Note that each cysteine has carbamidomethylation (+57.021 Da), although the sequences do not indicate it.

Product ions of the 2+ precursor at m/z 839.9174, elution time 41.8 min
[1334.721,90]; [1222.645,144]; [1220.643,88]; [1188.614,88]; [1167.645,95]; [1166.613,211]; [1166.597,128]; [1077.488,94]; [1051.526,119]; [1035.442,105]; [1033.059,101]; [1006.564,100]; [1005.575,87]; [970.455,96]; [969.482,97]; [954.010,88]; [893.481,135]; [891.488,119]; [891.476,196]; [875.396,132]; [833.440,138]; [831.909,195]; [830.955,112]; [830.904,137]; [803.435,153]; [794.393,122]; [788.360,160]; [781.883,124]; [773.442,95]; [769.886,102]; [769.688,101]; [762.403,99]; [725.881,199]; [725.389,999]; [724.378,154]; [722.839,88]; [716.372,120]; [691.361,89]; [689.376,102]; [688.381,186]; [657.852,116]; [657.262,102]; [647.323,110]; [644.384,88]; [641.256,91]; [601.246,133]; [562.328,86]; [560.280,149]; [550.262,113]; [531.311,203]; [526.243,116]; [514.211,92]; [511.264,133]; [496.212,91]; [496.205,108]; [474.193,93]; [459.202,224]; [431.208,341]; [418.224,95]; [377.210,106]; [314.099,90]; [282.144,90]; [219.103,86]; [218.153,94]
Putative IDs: {"CANISEISLESVQTK": 0.90}
Mods: only the fixed ones | Elemental formula: C69H119N19O27S | Theoretical neutral mass: 1677.8244 Da | Error: -2.4 ppm | Cleavages seen: 6 of 14 | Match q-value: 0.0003 | Protein match: Helicase ATP-binding domain-containing protein (NEF87_001046, A0ABY6HQD2) | Protein positions: 816-830 | Organism: Candidatus Lokiarchaeum | Neutral mass: 1677.820 Da | Order not shown by the fragments: C1-A2, N3-I4, S5-I7, S11-K15
Fragment annotation: 562.328 y5 | 691.361 y6 +E | 891.476 y8 +SL | 1220.643 y11 +SEI | 724.378 y13^2+ +NI | 459.202 b4 | 788.360 b7 +SEI | 875.396 b8 +S | 657.262 b6-18 | 970.455 b9-18 | 431.208 a4 | 830.904 parent-18^2+

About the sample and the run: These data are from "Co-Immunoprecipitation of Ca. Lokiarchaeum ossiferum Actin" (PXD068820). The sample analysed here came from Candidatus Lokiarchaeum ossiferum. The study asks which proteins interact with the archaeal actin homologue (Lokiactin) in the Asgard archaeon Candidatus Lokiarchaeum ossiferum, as part of work on actin-dependent protrusion dynamics and crawling motility. Formaldehyde-crosslinked enrichment cultures were lysed, and Lokiactin complexes were immunoprecipitated with an anti-Lokiactin antibody, with IgG beads as the negative control, in replicate pull-downs. Sample conditions: material: formaldehyde-crosslinked cell lysate; treatment: anti-Lokiactin antibody pull-down; extract: immunoprecipitation, on-bead digest. Protease used: trypsin. Acquisition was done on timsTOF HT.